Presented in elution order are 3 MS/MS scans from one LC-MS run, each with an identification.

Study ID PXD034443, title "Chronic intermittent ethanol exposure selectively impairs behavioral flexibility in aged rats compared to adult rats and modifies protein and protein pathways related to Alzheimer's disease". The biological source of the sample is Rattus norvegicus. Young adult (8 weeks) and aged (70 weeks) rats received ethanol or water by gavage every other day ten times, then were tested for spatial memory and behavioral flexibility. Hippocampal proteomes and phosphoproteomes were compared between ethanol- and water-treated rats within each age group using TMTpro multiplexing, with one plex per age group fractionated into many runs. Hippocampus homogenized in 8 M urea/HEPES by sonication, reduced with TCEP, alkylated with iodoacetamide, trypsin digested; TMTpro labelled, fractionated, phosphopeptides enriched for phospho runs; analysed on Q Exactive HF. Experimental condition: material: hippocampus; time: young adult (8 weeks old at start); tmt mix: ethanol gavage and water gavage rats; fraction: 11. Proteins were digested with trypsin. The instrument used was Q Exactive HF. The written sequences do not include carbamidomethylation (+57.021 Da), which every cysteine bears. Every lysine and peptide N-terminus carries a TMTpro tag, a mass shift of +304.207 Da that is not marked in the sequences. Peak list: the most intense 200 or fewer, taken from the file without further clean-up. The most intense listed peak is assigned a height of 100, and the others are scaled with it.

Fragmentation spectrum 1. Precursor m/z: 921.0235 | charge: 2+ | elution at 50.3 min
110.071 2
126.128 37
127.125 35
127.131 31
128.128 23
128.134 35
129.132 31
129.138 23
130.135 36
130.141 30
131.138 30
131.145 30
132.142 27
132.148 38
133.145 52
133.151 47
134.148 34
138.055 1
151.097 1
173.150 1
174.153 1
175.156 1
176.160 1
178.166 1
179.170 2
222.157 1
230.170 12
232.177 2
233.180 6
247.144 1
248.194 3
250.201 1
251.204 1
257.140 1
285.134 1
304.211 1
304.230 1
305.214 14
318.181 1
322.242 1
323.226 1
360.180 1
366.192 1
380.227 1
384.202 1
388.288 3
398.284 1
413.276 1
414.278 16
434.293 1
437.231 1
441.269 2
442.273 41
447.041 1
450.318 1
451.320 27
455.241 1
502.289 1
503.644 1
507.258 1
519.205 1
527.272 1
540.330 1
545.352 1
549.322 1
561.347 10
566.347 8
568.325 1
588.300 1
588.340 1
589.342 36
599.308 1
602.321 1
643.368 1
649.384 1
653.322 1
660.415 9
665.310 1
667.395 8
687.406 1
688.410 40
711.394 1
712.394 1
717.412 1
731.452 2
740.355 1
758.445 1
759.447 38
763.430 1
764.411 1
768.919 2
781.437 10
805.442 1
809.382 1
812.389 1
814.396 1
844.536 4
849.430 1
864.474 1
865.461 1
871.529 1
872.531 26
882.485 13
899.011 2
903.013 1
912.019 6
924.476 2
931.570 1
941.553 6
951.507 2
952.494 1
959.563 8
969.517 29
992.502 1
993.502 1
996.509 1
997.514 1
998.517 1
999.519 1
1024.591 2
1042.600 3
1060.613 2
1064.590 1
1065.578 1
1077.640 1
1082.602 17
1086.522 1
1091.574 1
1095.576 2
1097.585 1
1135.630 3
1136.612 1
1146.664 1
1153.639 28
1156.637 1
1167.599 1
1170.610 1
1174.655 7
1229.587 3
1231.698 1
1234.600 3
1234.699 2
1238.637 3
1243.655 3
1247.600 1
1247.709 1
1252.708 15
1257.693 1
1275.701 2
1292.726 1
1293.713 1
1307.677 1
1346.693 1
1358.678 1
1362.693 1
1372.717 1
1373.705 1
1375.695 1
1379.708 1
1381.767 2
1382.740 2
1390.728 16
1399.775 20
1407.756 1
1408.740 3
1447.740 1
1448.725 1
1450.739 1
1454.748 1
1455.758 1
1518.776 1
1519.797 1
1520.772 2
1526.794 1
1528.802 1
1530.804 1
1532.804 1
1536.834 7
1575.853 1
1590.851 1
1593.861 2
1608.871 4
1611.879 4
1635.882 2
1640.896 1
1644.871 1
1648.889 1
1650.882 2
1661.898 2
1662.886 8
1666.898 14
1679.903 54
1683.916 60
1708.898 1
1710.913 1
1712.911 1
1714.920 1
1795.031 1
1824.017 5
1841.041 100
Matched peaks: 451.320 is y1 | 566.347 is y2 | 667.395 is y3 | 781.437 is y4 | 882.485 is y5 | 969.517 is y6 | 1082.602 is y7 | 1153.639 is y8 | 1252.708 is y9 | 1399.775 is y10 | 442.273 is b1 | 589.342 is b2 | 688.410 is b3 | 759.447 is b4 | 872.531 is b5 | 959.563 is b6 | 1060.613 is b7 | 1174.655 is b8 | 1275.701 is b9 | 1390.728 is b10 | 434.293 is y1-NH3 | 549.322 is y2-NH3 | 649.384 is y3-H2O | 763.430 is y4-H2O | 764.411 is y4-NH3 | 864.474 is y5-H2O | 865.461 is y5-NH3 | 951.507 is y6-H2O | 952.494 is y6-NH3 | 1064.590 is y7-H2O | 1065.578 is y7-NH3 | 1135.630 is y8-H2O | 1136.612 is y8-NH3 | 1234.699 is y9-H2O | 1381.767 is y10-H2O | 1382.740 is y10-NH3 | 941.553 is b6-H2O | 1042.600 is b7-H2O | 1156.637 is b8-H2O | 1257.693 is b9-H2O | 1372.717 is b10-H2O | 414.278 is a1 | 561.347 is a2 | 660.415 is a3 | 731.452 is a4 | 844.536 is a5 | 931.570 is a6 | 1146.664 is a8 | 1247.709 is a9 | 912.019 is prec-H2O++ | 1841.041 is prec | 247.144 is internal-FV | 318.181 is internal-FVA | 110.071 is immonium H | 305.214 is whole tag | 126.128 is tag reporter | 127.125 is tag reporter | 127.131 is tag reporter | 128.128 is tag reporter | 128.134 is tag reporter | 129.132 is tag reporter | 129.138 is tag reporter | 130.135 is tag reporter | 130.141 is tag reporter | 131.138 is tag reporter | 131.145 is tag reporter | 132.142 is tag reporter | 132.148 is tag reporter | 133.145 is tag reporter | 133.151 is tag reporter | 134.148 is tag reporter
Peptide call: HFVALSTNTDK - 0.99
Matched intensity: 80%
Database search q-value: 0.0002
Precursor neutral mass: 1840.032 Da

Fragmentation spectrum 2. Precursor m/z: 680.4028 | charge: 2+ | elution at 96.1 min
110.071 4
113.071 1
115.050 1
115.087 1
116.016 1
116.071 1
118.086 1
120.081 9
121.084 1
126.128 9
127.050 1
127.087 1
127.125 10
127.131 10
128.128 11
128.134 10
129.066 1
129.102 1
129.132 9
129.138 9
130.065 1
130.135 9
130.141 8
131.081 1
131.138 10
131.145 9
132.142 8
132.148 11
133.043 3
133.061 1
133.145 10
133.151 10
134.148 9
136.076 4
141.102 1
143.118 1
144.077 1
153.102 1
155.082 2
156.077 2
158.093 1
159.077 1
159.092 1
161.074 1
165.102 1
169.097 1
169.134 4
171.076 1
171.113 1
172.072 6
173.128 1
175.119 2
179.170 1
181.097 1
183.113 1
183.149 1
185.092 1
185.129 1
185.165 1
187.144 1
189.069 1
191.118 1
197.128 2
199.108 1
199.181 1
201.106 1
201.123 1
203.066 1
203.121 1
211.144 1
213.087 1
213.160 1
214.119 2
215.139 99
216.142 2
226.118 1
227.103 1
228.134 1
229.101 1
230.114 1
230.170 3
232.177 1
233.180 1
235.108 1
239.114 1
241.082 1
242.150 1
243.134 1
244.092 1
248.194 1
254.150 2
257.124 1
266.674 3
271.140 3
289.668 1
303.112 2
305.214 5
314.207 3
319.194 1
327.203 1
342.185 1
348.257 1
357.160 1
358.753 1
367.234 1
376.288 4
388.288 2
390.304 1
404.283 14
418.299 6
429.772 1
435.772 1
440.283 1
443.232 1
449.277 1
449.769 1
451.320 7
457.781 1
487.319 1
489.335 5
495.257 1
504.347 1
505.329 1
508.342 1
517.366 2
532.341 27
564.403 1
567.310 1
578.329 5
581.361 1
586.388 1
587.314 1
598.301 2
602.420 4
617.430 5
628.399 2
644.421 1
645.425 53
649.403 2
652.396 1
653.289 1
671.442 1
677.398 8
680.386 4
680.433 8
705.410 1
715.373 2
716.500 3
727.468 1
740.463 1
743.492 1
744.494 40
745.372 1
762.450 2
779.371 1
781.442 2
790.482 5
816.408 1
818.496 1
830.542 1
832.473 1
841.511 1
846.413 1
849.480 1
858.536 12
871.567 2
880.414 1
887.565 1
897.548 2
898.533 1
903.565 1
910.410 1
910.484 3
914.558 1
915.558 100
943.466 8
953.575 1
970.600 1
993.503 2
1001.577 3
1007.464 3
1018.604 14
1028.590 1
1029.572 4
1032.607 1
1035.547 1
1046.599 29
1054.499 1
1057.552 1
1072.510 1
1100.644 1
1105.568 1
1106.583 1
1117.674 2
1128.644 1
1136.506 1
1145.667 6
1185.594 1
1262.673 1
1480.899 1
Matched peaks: 118.086 is y1 | 215.139 is y2 | 314.207 is y3 | 404.283 is b1 | 532.341 is b2 | 645.425 is b3 | 744.494 is b4 | 858.536 is b5 | 915.558 is b6 | 1046.599 is b7 | 1145.667 is b8 | 197.128 is y2-H2O | 628.399 is b3-NH3 | 727.468 is b4-NH3 | 841.511 is b5-NH3 | 897.548 is b6-H2O | 898.533 is b6-NH3 | 1028.590 is b7-H2O | 1029.572 is b7-NH3 | 1128.644 is b8-NH3 | 376.288 is a1 | 504.347 is a2 | 617.430 is a3 | 716.500 is a4 | 830.542 is a5 | 887.565 is a6 | 1018.604 is a7 | 1117.674 is a8 | 144.077 is internal-NG-CO | 161.074 is internal-GM-CO | 172.072 is internal-NG | 185.165 is internal-LV-CO | 189.069 is internal-GM | 213.160 is internal-LV | 214.119 is internal-VN | 242.150 is internal-QL | 271.140 is internal-VNG | 303.112 is internal-NGM | 327.203 is internal-LVN | 305.214 is whole tag | 126.128 is tag reporter | 127.125 is tag reporter | 127.131 is tag reporter | 128.128 is tag reporter | 128.134 is tag reporter | 129.132 is tag reporter | 129.138 is tag reporter | 130.135 is tag reporter | 130.141 is tag reporter | 131.138 is tag reporter | 131.145 is tag reporter | 132.142 is tag reporter | 132.148 is tag reporter | 133.145 is tag reporter | 133.151 is tag reporter | 134.148 is tag reporter | 216.142 is y2 isotope
Peptide call: VQLVNGMVPV - 0.99
Matched intensity: 75%
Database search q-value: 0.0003
Precursor neutral mass: 1358.791 Da

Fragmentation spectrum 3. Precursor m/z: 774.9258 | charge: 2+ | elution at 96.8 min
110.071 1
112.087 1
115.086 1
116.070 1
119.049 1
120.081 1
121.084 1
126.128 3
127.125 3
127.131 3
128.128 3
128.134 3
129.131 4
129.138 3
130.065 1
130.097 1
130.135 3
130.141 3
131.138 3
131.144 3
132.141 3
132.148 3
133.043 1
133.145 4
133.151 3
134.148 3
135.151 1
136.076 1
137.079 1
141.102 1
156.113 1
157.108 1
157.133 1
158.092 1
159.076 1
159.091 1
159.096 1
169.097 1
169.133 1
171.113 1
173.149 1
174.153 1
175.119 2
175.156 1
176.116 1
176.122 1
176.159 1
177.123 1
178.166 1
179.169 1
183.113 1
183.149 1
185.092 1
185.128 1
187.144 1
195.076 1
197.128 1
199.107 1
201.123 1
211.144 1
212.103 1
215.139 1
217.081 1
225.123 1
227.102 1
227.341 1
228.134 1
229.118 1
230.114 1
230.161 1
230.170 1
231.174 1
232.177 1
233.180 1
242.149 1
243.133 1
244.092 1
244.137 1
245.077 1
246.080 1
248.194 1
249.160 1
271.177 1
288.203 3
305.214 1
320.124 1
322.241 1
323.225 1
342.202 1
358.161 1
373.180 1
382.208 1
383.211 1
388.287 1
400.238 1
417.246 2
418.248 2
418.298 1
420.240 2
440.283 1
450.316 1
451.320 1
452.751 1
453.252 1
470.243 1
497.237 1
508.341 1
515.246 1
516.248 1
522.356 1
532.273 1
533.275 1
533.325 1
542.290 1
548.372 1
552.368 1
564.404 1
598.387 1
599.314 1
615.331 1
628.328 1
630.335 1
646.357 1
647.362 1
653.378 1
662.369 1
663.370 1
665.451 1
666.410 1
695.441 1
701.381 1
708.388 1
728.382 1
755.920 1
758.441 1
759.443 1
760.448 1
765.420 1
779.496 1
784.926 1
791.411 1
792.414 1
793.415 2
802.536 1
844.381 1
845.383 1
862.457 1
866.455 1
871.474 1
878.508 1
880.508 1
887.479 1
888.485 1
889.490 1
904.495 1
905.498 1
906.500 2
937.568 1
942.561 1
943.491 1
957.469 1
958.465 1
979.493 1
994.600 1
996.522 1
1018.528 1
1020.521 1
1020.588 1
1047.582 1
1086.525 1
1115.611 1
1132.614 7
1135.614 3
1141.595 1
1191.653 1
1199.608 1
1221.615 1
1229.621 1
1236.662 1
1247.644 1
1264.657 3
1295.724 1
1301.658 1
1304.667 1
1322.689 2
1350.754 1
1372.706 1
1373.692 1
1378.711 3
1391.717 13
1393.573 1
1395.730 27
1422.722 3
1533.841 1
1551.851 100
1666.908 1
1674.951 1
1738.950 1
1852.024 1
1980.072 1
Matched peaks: 175.119 is y1 | 288.203 is y2 | 417.246 is y3 | 532.273 is y4 | 758.441 is y6 | 887.479 is y7 | 420.240 is b1 | 533.325 is b2 | 662.369 is b3 | 791.411 is b4 | 904.495 is b5 | 1132.614 is b7 | 157.108 is y1-H2O | 158.092 is y1-NH3 | 271.177 is y2-NH3 | 515.246 is y4-NH3 | 628.328 is y5-NH3 | 112.087 is immonium R-NH3 | 305.214 is whole tag | 126.128 is tag reporter | 127.125 is tag reporter | 127.131 is tag reporter | 128.128 is tag reporter | 128.134 is tag reporter | 129.131 is tag reporter | 129.138 is tag reporter | 130.135 is tag reporter | 130.141 is tag reporter | 131.138 is tag reporter | 131.144 is tag reporter | 132.141 is tag reporter | 132.148 is tag reporter | 133.145 is tag reporter | 133.151 is tag reporter | 134.148 is tag reporter | 135.151 is tag reporter | 159.096 is y1-NH3 isotope | 176.122 is y1 isotope | 177.123 is y1 2nd isotope
Peptide call: DIEEIIDELR - 0.90
Matched intensity: 27%
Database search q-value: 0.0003
Precursor neutral mass: 1547.837 Da